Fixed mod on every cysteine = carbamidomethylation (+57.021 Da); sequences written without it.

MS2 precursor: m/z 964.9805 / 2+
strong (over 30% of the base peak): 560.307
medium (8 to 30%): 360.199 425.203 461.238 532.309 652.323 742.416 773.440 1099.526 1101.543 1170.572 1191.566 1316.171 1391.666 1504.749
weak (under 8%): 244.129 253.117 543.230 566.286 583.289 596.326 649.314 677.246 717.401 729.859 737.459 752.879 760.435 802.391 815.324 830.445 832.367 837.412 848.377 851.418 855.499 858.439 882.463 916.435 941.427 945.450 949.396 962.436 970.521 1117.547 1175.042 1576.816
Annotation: y2 253.117, y4 425.203, b4 461.238, b5 560.307, b9 970.521, b12 1391.666, b13 1504.749, y8-H2O 941.427, a5 532.309, int(ATA) 244.129
Interpretation: LSPYVPAELEEYIATAY
Conf.: fairly high
PTMs: none
Cleavages seen: 6 of 16
Protein match: DNA replication licensing factor MCM7 (MCM7, P43299)
Location: 564-580
Organism: Arabidopsis thaliana
Order not fixed by the main ion series: L1-Y4, P6-L9, E10-Y12, A14-T15, A16-Y17

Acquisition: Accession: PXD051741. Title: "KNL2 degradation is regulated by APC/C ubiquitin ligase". The sample is from Arabidopsis thaliana. Conditions of this sample: extract: IgG bead affinity purification, in-gel tryptic digest. Protein cleavage by trypsin. The instrument in this experiment was maXis.